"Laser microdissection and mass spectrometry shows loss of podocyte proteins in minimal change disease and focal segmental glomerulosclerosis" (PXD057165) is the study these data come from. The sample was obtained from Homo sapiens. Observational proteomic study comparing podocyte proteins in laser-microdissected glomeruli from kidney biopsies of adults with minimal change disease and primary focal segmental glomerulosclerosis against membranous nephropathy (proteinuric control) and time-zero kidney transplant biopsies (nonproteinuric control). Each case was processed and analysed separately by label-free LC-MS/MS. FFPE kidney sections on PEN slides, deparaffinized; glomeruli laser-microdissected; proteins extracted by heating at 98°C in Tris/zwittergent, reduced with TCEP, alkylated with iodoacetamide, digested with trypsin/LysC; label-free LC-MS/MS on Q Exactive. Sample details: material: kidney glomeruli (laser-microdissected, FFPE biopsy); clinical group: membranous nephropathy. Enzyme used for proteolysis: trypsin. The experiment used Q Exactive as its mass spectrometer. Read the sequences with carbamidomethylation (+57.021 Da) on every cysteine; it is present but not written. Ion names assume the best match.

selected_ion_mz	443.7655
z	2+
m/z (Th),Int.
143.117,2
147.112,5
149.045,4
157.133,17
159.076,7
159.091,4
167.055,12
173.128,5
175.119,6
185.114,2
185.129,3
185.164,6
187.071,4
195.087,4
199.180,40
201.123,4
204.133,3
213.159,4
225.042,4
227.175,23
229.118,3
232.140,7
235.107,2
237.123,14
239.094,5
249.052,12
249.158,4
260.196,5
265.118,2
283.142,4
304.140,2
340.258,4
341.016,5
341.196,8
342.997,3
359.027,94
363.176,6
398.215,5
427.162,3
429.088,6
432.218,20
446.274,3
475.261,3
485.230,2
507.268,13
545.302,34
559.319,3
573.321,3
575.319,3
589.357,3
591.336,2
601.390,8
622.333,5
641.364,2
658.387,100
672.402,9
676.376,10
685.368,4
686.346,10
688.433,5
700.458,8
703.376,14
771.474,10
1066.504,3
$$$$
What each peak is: 147.112 -> y1, 260.196 -> y2, 601.390 -> y5, 700.458 -> y6, 187.071 -> b2, 159.076 -> a2
First choice: DAVEVLIK (prob. 90%)
PTMs: none
Elemental formula: C40H71N9O13
Calculated mass: 885.5171 Da
Precursor error: -0.8 ppm
Intensity explained: 6%
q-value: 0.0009
Protein: Uveal autoantigen with coiled-coil domains and ankyrin repeats (UACA, Q9BZF9)
Protein's organism: Homo sapiens
Observed mass: 885.516 Da